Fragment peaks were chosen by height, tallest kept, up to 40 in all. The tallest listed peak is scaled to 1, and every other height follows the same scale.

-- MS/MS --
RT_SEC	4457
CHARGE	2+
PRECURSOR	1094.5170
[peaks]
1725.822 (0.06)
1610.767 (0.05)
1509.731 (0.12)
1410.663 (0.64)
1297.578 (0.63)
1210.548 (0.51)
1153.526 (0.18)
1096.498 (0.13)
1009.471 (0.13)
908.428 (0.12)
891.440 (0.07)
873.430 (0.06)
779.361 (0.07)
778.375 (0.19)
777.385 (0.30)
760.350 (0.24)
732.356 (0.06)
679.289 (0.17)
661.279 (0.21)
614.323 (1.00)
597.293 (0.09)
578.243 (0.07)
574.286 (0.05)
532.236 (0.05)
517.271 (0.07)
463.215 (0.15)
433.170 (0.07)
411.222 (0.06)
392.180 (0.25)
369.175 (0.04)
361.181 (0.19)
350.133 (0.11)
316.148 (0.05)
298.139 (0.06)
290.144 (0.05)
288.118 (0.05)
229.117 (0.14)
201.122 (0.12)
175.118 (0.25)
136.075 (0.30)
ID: DLYAN(+0.98)TVLSGGSTM(+15.99)FPGVADR
Probability correct: 0.95
Chemical formula: C94H146N24O34S | Matched intensity: 87% | Bonds covered: 17 of 20 | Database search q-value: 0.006
Peak annotations:
m/z 614.323: y6+
m/z 1410.663: y14+
m/z 1297.578: y13+
m/z 1210.548: y12+
m/z 136.075: immonium Y
m/z 175.118: y1+
m/z 392.180: b3+
m/z 760.350: b7-H2O+
m/z 661.279: b6-H2O+
m/z 361.181: y3+
m/z 1153.526: y11+
m/z 679.289: b6+
m/z 463.215: b4+
m/z 229.117: b2+
m/z 1009.471: y9+
m/z 1096.498: y10+
m/z 908.428: y8+
m/z 201.122: a2+
m/z 1509.731: y15+
m/z 350.133: internal YAN(+0.98)
m/z 597.293: y6-NH3+
m/z 891.440: b8+
m/z 578.243: b5+
m/z 517.271: y5+
m/z 298.139: internal N(+0.98)TV-H2O
m/z 873.430: b8-H2O+
m/z 1610.767: y16+
m/z 290.144: y2+
m/z 288.118: internal AN(+0.98)T
m/z 316.148: internal N(+0.98)TV

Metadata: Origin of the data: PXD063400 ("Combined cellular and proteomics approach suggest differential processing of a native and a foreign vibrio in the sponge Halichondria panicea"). The sample: organism: Halichondria panicea; material: dissociated sponge cells. The peptides result from digestion with trypsin. Setup: Q Exactive Plus, HCD.